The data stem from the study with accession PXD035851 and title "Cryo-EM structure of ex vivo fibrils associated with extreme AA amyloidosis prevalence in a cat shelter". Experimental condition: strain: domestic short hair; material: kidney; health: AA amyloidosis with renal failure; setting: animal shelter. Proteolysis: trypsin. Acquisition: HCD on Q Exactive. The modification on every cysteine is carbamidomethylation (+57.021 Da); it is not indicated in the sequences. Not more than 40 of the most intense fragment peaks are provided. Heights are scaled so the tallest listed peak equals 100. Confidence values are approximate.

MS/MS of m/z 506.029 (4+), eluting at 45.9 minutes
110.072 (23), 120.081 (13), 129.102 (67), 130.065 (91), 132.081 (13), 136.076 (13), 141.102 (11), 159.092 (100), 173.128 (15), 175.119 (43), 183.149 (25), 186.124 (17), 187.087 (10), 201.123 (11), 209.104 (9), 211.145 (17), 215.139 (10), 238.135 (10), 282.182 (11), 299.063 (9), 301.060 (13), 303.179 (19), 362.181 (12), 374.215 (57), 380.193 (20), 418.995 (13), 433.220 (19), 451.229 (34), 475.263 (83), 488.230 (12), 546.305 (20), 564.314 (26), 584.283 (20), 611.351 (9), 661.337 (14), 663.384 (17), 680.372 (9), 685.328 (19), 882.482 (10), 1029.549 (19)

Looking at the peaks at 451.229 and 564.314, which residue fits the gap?
The observed gap, 113.085, agrees with the residue mass of leucine or isoleucine (L/I), 113.084.

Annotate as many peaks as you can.
159.092 = imm. W | 475.263 = y4 | 374.215 = y3 | 175.119 = y1 | 451.229 = b4 | 564.314 = b5 | 183.149 = int(PL-CO) | 110.072 = imm. H | 380.193 = b3 | 546.305 = b5-H2O | 303.179 = y2 | 1029.549 = y9 | 433.220 = b4-H2O | 186.124 = int(GK) | 211.145 = int(PL) | 663.384 = b6 | 661.337 = y5 | 362.181 = b3-H2O | 282.182 = int(PLA) | 238.135 = y4 2+ | 215.139 = a2 | 209.104 = int(HA)

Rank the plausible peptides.
EIHALVSGGKPLASWTAQR, probability 0.99

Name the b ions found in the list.
b3, b4, b5 and b6.

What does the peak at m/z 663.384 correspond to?
The peak at m/z 663.384 comes from b6, that is, the first 6 residues (EIHALV), charge 1+.

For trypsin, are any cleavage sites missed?
None were missed.